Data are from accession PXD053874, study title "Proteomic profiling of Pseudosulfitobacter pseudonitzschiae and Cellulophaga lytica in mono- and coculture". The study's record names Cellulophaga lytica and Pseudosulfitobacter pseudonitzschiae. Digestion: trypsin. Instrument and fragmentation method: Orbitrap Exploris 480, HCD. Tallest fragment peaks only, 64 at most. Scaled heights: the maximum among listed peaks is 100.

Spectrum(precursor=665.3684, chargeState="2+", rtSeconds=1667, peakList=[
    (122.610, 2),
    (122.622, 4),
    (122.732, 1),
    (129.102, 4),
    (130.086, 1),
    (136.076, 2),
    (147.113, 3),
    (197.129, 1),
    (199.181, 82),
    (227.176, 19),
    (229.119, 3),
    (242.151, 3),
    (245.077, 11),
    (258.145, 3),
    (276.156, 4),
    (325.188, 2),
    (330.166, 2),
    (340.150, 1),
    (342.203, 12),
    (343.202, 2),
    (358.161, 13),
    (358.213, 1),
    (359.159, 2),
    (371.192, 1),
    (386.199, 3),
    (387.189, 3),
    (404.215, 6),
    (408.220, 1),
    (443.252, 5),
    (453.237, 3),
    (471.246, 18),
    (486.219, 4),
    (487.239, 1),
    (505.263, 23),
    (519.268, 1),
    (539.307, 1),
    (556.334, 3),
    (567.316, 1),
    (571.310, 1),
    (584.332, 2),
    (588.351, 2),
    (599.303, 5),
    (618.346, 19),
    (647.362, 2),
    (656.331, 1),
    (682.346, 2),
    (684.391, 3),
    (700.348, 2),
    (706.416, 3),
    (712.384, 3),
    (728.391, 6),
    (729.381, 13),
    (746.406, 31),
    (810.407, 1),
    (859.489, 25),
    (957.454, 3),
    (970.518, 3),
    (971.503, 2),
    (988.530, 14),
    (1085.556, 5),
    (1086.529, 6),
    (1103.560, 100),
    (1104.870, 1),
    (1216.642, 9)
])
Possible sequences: {"LIDEIQLTQEK": "99%"}
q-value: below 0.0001
Source protein: ParB-like partition protein (Celly_0248, F0RH45)
Neutral mass: 1328.722 Da
Annotation: 147.113 y1 +K, 276.156 y2 +E, 404.215 y3 +Q, 505.263 y4 +T, 618.346 y5 +L, 746.406 y6 +Q, 859.489 y7 +I, 988.530 y8 +E, 1103.560 y9 +D, 1216.642 y10 +I, 227.176 b2 +LI, 342.203 b3 +D, 471.246 b4 +E, 584.332 b5 +I, 712.384 b6 +Q, 129.102 y1-H2O, 130.086 y1-NH3, 258.145 y2-H2O, 386.199 y3-H2O, 387.189 y3-NH3, 728.391 y6-H2O, 729.381 y6-NH3, 970.518 y8-H2O, 971.503 y8-NH3, 1085.556 y9-H2O, 1086.529 y9-NH3, 453.237 b4-H2O, 199.181 a2, 443.252 a4, 556.334 a5, 684.391 a6, 229.119 int. ID, 242.151 int. IQ, 245.077 int. DE, 340.150 int. IDE-H2O, 358.161 int. IDE, 359.159 int. TQE, 371.192 int. EIQ, 486.219 int. DEIQ